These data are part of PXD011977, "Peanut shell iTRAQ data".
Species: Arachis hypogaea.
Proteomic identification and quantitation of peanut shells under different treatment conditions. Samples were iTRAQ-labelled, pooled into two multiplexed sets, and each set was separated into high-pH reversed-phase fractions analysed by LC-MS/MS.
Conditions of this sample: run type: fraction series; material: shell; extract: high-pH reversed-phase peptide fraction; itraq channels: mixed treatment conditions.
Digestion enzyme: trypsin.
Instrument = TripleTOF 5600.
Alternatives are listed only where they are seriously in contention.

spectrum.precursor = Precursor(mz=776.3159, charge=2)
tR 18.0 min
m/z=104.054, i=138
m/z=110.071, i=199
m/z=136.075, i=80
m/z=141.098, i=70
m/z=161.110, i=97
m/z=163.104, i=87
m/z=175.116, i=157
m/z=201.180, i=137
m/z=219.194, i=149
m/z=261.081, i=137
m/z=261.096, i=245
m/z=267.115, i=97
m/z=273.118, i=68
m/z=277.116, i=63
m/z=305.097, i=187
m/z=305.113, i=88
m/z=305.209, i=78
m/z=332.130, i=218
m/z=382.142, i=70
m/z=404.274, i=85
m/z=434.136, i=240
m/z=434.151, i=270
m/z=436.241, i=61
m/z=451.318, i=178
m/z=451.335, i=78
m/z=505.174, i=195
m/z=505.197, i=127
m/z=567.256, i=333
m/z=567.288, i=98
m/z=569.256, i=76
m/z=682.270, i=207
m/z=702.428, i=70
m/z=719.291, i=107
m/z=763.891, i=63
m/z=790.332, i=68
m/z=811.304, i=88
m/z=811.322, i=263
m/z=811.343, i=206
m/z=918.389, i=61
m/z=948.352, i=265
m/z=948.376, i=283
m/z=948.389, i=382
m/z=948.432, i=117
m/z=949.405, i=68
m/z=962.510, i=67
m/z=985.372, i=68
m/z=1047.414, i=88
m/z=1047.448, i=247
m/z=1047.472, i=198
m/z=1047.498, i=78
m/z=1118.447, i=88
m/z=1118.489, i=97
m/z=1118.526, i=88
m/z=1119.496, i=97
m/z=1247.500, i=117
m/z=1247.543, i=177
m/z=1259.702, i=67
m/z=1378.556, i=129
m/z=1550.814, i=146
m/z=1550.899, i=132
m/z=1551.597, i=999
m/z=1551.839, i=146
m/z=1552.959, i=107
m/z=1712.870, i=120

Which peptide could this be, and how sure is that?
[+42.0106]-MMEAVHEDGGYDR (very strong, 99%)

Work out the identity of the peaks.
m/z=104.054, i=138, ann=M immonium
m/z=110.071, i=199, ann=H immonium
m/z=136.075, i=80, ann=Y immonium
m/z=141.098, i=70, ann=none
m/z=161.110, i=97, ann=none
m/z=163.104, i=87, ann=none
m/z=175.116, i=157, ann=y1
m/z=201.180, i=137, ann=none
m/z=219.194, i=149, ann=none
m/z=261.081, i=137, ann=none
m/z=261.096, i=245, ann=none
m/z=267.115, i=97, ann=none
m/z=273.118, i=68, ann=y2-17
m/z=277.116, i=63, ann=none
m/z=305.097, i=187, ann=b2
m/z=305.113, i=88, ann=none
m/z=305.209, i=78, ann=none
m/z=332.130, i=218, ann=none
m/z=382.142, i=70, ann=none
m/z=404.274, i=85, ann=none
m/z=434.136, i=240, ann=b3
m/z=434.151, i=270, ann=none
m/z=436.241, i=61, ann=none
m/z=451.318, i=178, ann=none
m/z=451.335, i=78, ann=none
m/z=505.174, i=195, ann=b4
m/z=505.197, i=127, ann=none
m/z=567.256, i=333, ann=y5
m/z=567.288, i=98, ann=none
m/z=569.256, i=76, ann=none
m/z=682.270, i=207, ann=y6
m/z=702.428, i=70, ann=none
m/z=719.291, i=107, ann=none
m/z=763.891, i=63, ann=none
m/z=790.332, i=68, ann=none
m/z=811.304, i=88, ann=none
m/z=811.322, i=263, ann=y7
m/z=811.343, i=206, ann=none
m/z=918.389, i=61, ann=none
m/z=948.352, i=265, ann=none
m/z=948.376, i=283, ann=y8
m/z=948.389, i=382, ann=none
m/z=948.432, i=117, ann=none
m/z=949.405, i=68, ann=none
m/z=962.510, i=67, ann=none
m/z=985.372, i=68, ann=b8
m/z=1047.414, i=88, ann=none
m/z=1047.448, i=247, ann=y9
m/z=1047.472, i=198, ann=none
m/z=1047.498, i=78, ann=none
m/z=1118.447, i=88, ann=none
m/z=1118.489, i=97, ann=y10
m/z=1118.526, i=88, ann=none
m/z=1119.496, i=97, ann=y10 13C
m/z=1247.500, i=117, ann=none
m/z=1247.543, i=177, ann=y11
m/z=1259.702, i=67, ann=none
m/z=1378.556, i=129, ann=y12
m/z=1550.814, i=146, ann=none
m/z=1550.899, i=132, ann=none
m/z=1551.597, i=999, ann=none
m/z=1551.839, i=146, ann=none
m/z=1552.959, i=107, ann=none
m/z=1712.870, i=120, ann=none

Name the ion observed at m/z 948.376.
It is y8 at m/z 948.376: the last 8 residues (HEDGGYDR), charge 1+.